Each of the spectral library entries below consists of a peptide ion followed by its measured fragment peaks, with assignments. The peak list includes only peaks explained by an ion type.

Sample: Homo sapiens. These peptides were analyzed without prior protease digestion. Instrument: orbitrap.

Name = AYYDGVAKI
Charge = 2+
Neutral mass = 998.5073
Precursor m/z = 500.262
No.	m/z (Th)	Relative intensity	label
1	72.0815	22	V immonium
2	84.0815	15	K-NH3 immonium
3	86.0971	47	L/I immonium
4	132.1023	8	y1
5	136.0760	100	Y immonium
6	200.1400	21	internal AK
7	207.1134	77	a2
8	228.1351	3	internal GVA
9	235.1085	16	b2
10	260.1974	17	y2
11	272.1250	7	internal DGV
12	279.0981	4	internal YD
13	331.2347	13	y3
14	336.1205	7	internal YDG
15	343.1620	6	internal DGVA
16	435.1884	5	internal YDGV
17	487.3245	15	y5
18	602.3542	16	y6
19	765.4165	22	y7
$$$$
ID confidence: 99%

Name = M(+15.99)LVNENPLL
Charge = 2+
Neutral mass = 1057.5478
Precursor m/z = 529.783
No.	m/z (Th)	Relative intensity	label
1	84.0450	10	E-H2O immonium
2	86.0972	100	L/I immonium
3	87.0558	11	N immonium
4	132.1023	8	y1
5	183.1496	17	internal PL-CO
6	211.1438	9	internal PL
7	233.1324	8	a2
8	261.1288	15	b2
9	358.1362	10	internal NEN
10	360.1964	23	b3
11	474.2355	7	b4
12	603.2815	20	b5
13	700.2942	16	b6-NH3
14	717.3244	45	b6
$$$$
ID confidence: 98%

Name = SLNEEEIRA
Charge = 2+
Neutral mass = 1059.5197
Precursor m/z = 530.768
No.	m/z (Th)	Relative intensity	label
1	86.0972	23	L/I immonium
2	87.0561	39	N immonium
3	173.1289	100	a2
4	201.1239	17	b2
5	246.1568	8	y2
6	359.2406	16	y3
7	488.2844	17	y4
8	617.3269	29	y5
9	746.3725	17	y6
10	843.3859	16	y7-NH3
11	860.4128	56	y7
$$$$
ID confidence: 99%

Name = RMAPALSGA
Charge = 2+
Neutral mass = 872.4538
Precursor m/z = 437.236
No.	m/z (Th)	Relative intensity	label
1	70.0658	18	P immonium
2	86.0972	84	L/I immonium
3	90.0559	31	y1
4	145.0611	44	internal SG
5	147.0767	69	y2
6	173.1287	4	internal LS-CO
7	183.1135	11	internal LS-H2O
8	201.1244	5	internal LS
9	216.0982	4	y3-H2O
10	234.1090	26	y3
11	355.1960	12	b7-H2O^2+
12	359.1868	25	b3
13	456.2388	9	b4
14	499.2800	20	a5
15	527.2772	100	b5
16	612.3660	39	a6
17	640.3622	23	b6
18	699.3944	5	a7
19	727.3884	4	b7
$$$$
ID confidence: 99%

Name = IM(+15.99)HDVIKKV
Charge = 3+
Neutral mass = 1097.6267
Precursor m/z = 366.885
No.	m/z (Th)	Relative intensity	label
1	84.0814	24	K-NH3 immonium
2	86.0971	100	L/I immonium
3	110.0720	14	H immonium
4	118.0870	4	y1
5	197.1289	11	b2-CH4SO
6	229.1550	5	y2-NH3
7	242.1869	6	internal IK
8	246.1818	24	y2
9	253.0935	11	internal HD
10	257.1089	6	b4^2+
11	257.1978	8	internal KK
12	285.1021	8	internal M(+15.99)H
13	352.1630	8	internal HDV
14	374.2772	10	y3
15	400.1298	7	internal M(+15.99)HD
16	461.2804	14	y8-CH4SO^2+
17	465.2467	5	internal HDVI
18	487.3620	6	y4
19	493.2813	11	y8^2+
20	499.1977	11	internal M(+15.99)HDV
21	513.2148	7	b4
22	548.2849	6	b5-CH4SO
23	584.2844	10	a5
24	612.2826	11	b5
25	701.4533	5	y6
$$$$
ID confidence: 99%